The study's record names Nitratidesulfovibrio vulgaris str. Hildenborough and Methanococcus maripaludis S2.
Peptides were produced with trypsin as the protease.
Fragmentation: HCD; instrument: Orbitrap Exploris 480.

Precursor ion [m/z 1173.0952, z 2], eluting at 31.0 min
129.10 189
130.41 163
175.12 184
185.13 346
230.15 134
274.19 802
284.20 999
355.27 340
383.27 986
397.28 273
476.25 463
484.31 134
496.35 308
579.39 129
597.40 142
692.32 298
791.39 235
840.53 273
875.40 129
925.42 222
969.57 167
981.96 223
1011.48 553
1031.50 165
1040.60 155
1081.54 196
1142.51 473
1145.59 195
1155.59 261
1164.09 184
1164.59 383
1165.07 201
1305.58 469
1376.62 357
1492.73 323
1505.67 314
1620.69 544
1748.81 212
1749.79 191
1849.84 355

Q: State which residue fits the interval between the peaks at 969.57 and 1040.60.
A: Delta = 71.03; match: alanine (A) (residue mass 71.04).

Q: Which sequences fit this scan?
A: IAVVITKDEAYMGYVTDSDVR
Reliability: very high, 99%

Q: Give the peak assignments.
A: 175.12 -> y1, 274.19 -> y2, 476.25 -> y4, 692.32 -> y6, 791.39 -> y7, 1011.48 -> y9, 1142.51 -> y10, 1305.58 -> y11, 1376.62 -> y12, 1505.67 -> y13, 1620.69 -> y14, 1849.84 -> y16, 925.42 -> y16^2+, 981.96 -> y17^2+, 1031.50 -> y18^2+, 185.13 -> b2, 284.20 -> b3, 383.27 -> b4, 496.35 -> b5, 597.40 -> b6, 840.53 -> b8, 969.57 -> b9, 1040.60 -> b10, 579.39 -> b6-18, 355.27 -> a4, 1164.09 -> precursor-18^2+, 1164.59 -> precursor-17^2+, 230.15 -> int. TK

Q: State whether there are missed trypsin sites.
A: The peptide has 1, after K7.

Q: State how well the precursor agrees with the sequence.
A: The m/z calculates to 1173.0883, so the error is +5.9 ppm.